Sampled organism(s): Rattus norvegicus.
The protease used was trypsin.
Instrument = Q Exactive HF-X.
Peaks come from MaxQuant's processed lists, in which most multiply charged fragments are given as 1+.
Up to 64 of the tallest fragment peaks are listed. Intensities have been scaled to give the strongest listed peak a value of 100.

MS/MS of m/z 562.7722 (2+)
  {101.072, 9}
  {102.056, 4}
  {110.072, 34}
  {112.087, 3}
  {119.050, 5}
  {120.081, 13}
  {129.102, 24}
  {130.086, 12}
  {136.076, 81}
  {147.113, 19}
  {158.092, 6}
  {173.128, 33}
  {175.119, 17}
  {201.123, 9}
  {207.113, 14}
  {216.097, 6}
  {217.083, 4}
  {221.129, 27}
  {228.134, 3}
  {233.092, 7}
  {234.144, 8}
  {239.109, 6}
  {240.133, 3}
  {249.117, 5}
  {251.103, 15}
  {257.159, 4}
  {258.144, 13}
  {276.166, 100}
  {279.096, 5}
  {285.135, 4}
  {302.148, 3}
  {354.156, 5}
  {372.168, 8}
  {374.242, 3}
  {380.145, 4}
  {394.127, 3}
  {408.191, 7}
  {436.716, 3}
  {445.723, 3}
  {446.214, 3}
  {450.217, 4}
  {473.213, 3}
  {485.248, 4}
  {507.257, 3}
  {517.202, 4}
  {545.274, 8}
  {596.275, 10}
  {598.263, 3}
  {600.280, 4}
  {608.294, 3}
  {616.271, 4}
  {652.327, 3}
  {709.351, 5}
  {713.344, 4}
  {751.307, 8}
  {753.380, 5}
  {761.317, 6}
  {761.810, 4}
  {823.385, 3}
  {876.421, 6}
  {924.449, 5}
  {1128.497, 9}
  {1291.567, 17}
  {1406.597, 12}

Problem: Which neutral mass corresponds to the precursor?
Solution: The value is 1123.530 Da, the product of (m/z − 1.00728) and 2.

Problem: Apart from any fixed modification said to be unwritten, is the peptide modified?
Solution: No reportable modification.

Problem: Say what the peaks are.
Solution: y1 +K 147.113 | y3 +VQ 374.242 | y5 +YD 652.327 | y6 +T 753.380 | y7++ +H 445.723 | b3 +SFH 372.168 | b4 +T 473.213 | b6 +YD 751.307 | y1-H2O 129.102 | y1-NH3 130.086 | y2-H2O 257.159 | y2-NH3 258.144 | y7-H2O++ 436.716 | b3-H2O 354.156 | a2 207.113 | internal TYD 380.145 | internal HTYD 517.202 | Q immonium 101.072 | H immonium 110.072 | F immonium 120.081 | Y immonium 136.076

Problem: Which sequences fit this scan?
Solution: SFHTYDVQK
Confidence: confident, 99%